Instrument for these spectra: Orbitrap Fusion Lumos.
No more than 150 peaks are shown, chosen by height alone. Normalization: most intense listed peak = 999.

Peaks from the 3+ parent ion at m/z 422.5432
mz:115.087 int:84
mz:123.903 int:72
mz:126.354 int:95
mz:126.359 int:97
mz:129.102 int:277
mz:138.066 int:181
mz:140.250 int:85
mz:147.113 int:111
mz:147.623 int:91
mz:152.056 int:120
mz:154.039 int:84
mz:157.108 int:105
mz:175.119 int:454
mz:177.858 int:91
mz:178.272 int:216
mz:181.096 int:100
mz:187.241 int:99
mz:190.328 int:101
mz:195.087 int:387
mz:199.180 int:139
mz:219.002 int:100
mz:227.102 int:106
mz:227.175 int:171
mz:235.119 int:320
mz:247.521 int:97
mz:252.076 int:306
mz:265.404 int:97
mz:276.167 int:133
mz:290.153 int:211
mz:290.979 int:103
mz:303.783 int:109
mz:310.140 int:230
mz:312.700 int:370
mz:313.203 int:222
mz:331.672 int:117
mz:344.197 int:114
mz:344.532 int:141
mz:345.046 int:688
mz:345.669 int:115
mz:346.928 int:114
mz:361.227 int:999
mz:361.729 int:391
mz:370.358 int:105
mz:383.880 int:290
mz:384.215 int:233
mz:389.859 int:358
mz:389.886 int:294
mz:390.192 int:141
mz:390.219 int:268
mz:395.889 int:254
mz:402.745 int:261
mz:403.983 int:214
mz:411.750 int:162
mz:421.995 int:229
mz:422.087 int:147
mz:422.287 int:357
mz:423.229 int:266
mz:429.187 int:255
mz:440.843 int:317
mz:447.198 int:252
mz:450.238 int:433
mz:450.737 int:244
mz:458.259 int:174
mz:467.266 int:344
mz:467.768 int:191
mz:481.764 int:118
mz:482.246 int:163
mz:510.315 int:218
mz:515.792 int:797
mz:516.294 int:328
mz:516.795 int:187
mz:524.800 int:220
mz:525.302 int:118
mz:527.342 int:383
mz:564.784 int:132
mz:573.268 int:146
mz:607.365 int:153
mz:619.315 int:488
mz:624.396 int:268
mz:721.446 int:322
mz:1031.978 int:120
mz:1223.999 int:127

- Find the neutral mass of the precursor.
  1264.608 Da, where the mass equals 3 times (m/z − 1.00728).

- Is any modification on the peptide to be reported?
  Yes, record phosphorylation on T4.

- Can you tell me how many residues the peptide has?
  Residues: 10.

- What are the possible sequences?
  HPET(ph)PPPVRR [99%]

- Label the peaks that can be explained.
  175.119 y1
527.342 y4
624.396 y5
312.700 y5^2
721.446 y6
361.227 y6^2
564.784 y9^2
235.119 b2
157.108 y1-H2O
510.315 y4-NH3
607.365 y5-NH3
402.745 y7-H3PO4^2
467.266 y8-H3PO4^2
515.792 y9-H3PO4^2
447.198 b4-H3PO4
389.886 precursor-H3PO4^3
313.203 y5^2 M+1
361.729 y6^2 M+1
390.219 precursor-H3PO4^3 M+1
467.768 y8-H3PO4^2 M+1
516.294 y9-H3PO4^2 M+1
516.795 y9-H3PO4^2 M+2

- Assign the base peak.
  The identity of the m/z 361.227 peak is y6^2: the last 6 residues (PPPVRR), charge 2+.